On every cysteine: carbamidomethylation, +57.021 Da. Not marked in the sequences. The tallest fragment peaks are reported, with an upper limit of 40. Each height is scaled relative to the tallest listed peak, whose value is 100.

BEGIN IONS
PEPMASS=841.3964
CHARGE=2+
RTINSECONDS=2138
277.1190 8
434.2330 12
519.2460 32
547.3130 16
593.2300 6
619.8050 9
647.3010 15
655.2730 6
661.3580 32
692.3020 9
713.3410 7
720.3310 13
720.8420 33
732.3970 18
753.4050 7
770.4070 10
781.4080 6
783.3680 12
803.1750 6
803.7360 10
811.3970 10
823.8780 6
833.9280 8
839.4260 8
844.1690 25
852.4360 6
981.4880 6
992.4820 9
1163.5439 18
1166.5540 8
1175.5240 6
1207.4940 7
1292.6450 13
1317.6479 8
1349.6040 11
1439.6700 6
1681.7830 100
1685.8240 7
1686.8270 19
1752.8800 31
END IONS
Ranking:
1) IEFEN(+0.98)GCVANLTASR: 50%
Marked peaks: 1681.78 [precursor], 519.25 [b4], 661.36 [y6], 1163.54 [y11], 732.40 [y7], 547.31 [y5], 720.33 [y13²⁺], 434.23 [y4], 1349.60 [b12], 1439.67 [y13]

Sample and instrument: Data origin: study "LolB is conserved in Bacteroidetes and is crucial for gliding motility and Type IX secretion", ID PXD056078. The biological material was derived from Flavobacterium johnsoniae. Digestion of the proteins employed trypsin. Spectrometer: timsTOF Pro.